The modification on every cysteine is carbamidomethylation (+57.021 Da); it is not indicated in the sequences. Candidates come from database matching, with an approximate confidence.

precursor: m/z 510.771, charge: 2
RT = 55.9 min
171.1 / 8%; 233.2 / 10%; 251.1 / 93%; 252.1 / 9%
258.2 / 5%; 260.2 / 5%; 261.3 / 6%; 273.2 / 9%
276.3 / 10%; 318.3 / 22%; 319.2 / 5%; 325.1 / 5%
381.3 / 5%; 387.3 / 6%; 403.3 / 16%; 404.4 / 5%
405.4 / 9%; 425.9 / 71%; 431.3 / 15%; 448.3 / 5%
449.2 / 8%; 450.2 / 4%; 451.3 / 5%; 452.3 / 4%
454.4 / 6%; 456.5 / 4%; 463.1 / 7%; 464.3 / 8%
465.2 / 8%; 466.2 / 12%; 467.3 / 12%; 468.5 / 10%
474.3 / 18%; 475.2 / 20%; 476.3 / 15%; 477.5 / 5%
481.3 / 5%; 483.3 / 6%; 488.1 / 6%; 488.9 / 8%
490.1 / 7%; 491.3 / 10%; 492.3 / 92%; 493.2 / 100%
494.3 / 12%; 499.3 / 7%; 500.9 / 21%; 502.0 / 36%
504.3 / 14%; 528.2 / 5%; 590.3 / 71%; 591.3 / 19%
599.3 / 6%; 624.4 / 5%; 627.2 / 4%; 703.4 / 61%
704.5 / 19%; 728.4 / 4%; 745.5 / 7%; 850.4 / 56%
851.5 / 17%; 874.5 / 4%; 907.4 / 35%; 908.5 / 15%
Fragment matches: y2 (276.3) | y3 (405.4) | y4 (476.3) | y5 (590.3) | y6 (703.4) | y7 (850.4) | y7^2 (425.9) | y8 (907.4) | y8^2 (454.4) | b2 (171.1) | b3 (318.3) | b4 (431.3) | b7 (745.5) | b8 (874.5) | y2-H2O (258.2) | b5-NH3 (528.2) | b6-NH3 (599.3) | b7-NH3 (728.4) | precursor-H2O^2 (502.0) | y5 isotope (591.3) | y6 isotope (704.5) | y7 isotope (851.5) | y8 isotope (908.5)
Peptide call: LGFINAEEK (confident)
Elemental formula: C46H73N11O15; Monoisotopic mass: 1019.5288 Da; Backbone bonds with an ion: 8 of 8; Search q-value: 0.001; Species: Borreliella burgdorferi; Neutral mass: 1019.527 Da; Residues the ladder does not order: none

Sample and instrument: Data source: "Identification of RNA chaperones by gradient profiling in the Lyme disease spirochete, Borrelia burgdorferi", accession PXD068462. Sample origin: Borreliella burgdorferi. The sample: run type: fraction series; strain: B31-5A4; material: cell lysate; medium: BSK-II medium; extract: glycerol gradient 10-40% fraction; fraction: fraction 5. Proteolysis was carried out with trypsin. MS instrument: LTQ Orbitrap Velos | fragmentation: CID. MS2 resolution: low (0.5 m/z tolerance).